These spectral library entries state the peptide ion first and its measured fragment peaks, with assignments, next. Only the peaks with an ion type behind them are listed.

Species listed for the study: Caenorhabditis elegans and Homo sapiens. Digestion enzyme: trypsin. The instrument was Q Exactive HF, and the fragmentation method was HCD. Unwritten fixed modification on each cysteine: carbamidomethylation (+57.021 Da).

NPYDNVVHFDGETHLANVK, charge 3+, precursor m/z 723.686
184.109 33 a2
186.087 43 internal-AN
186.123 28 internal-NV-CO
195.076 48 b2-NH3
212.102 30 b2
214.118 34 internal-NV
230.077 25 internal-DN
233.128 59 internal-PY-CO
237.136 39 internal-VH
246.182 22 y2
261.122 22 internal-PY
329.146 28 internal-DNV
358.138 32 b3-NH3
360.225 36 y3
391.729 22 y7++
393.140 24 internal-YDN
431.263 61 y4
484.761 24 y9++
490.194 21 b4
544.344 49 y5
675.325 24 y12-H2O++
681.405 26 y6
684.340 100 y12++
733.877 37 y13++
782.453 23 y7
840.427 20 y15++
897.941 36 y16++
968.514 40 y9
979.471 34 y17++
1083.545 42 y10
1230.616 62 y11
1367.655 33 y12
Estimated probability: 0.99

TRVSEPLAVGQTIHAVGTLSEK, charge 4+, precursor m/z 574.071
171.113 16 internal-AV
183.149 20 internal-PL-CO
186.087 18 internal-GQ
211.144 13 internal-PL
227.102 23 internal-EP
241.128 15 b2-NH3
258.144 45 y2-H2O
269.124 16 internal-GQT-H2O
276.156 14 y2
287.135 14 internal-GQT
326.673 31 b6-H2O++
335.680 98 b6++
363.184 26 y3
444.253 19 b4
471.256 32 y9++
578.324 16 y11++
633.839 19 y12-NH3++
634.343 45 y6
661.855 14 y13-H2O++
670.354 44 b6
670.862 100 y13++
720.399 36 y14++
733.414 29 y7
755.917 42 y15++
783.437 68 b7
804.454 39 y8
826.474 23 a8
854.473 67 b8
941.503 59 y9
1155.632 15 y11
Estimated probability: 0.99